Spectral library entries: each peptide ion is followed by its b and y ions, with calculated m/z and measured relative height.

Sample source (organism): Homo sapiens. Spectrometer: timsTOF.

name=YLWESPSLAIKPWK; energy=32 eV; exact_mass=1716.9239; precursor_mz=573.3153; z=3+
mass | Rel. Int. | assignment
277.1547 | 87 | b2
333.1921 | 81 | y2
430.2449 | 71 | y3
463.2340 | 45 | b3
520.3186 | 71 | y9(2+)
558.3398 | 47 | y4
563.8346 | 78 | y10(2+)
592.2766 | 47 | b4
671.4239 | 100 | y5
679.3086 | 84 | b5
693.3768 | 23 | b12(2+)
721.3956 | 55 | y12(2+)
742.4610 | 86 | y6
855.5451 | 9 | y7
942.5771 | 37 | y8
1039.6299 | 58 | y9
1126.6619 | 48 | y10
1255.7045 | 65 | y11

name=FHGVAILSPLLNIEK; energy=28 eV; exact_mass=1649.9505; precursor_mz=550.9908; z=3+
mass | Rel. Int. | assignment
342.1561 | 39 | b3
413.2345 | 55 | b8(2+)
413.7553 | 70 | y7(2+)
457.2713 | 100 | y8(2+)
503.2824 | 39 | y4
512.2616 | 44 | b5
616.3665 | 35 | y5
625.3456 | 37 | b6
729.4505 | 16 | y6
738.4297 | 54 | b7
825.4617 | 14 | b8
826.5033 | 22 | y7
913.5353 | 25 | y8

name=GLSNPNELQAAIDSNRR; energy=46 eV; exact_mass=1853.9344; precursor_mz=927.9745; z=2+
mass | Rel. Int. | assignment
532.2950 | 100 | y4
647.3220 | 31 | y5
825.4101 | 65 | b8
831.4431 | 9 | y7
902.4802 | 50 | y8
1024.5059 | 55 | b10

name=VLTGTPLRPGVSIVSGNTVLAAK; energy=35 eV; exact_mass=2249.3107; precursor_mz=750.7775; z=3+
mass | Rel. Int. | assignment
472.2766 | 5 | b5
536.8217 | 72 | y11(2+)
602.3872 | 28 | y6
773.4516 | 37 | y8
860.4836 | 28 | y9
890.0280 | 34 | y18(2+)
940.5518 | 30 | y19(2+)
959.5520 | 33 | y10
969.0626 | 29 | y20(2+)
1019.5864 | 100 | y21(2+)

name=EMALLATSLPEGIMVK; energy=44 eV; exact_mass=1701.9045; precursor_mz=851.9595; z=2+
mass | Rel. Int. | assignment
261.0904 | 64 | b2
332.1275 | 97 | b3
377.2217 | 24 | y3
445.2115 | 50 | b4
547.3272 | 35 | y5
558.2956 | 100 | b5
676.3698 | 14 | y6
730.3804 | 47 | b7
773.4226 | 47 | y7
886.5067 | 15 | y8
973.5387 | 65 | y9
1074.5863 | 45 | y10
1145.6234 | 43 | y11
1258.7075 | 44 | y12

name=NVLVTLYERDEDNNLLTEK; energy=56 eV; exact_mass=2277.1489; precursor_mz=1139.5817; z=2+
mass | Rel. Int. | assignment
327.2027 | 67 | b3
377.2031 | 100 | y3
426.2711 | 97 | b4
490.2871 | 73 | y4
527.3188 | 52 | b5
831.4570 | 25 | y7
946.4840 | 35 | y8
1075.5266 | 19 | y9

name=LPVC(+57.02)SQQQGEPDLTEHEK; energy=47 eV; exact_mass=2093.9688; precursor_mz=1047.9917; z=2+
mass | Rel. Int. | assignment
413.2143 | 45 | y3
470.2432 | 34 | b4
557.2752 | 37 | b5
643.3046 | 33 | y5
685.3338 | 31 | b6
756.3887 | 32 | y6
813.3923 | 42 | b7
941.4509 | 100 | b8
968.4683 | 36 | y8
1097.5110 | 26 | y9
1127.5150 | 28 | b10
1154.5323 | 27 | y10
1339.5947 | 5 | b12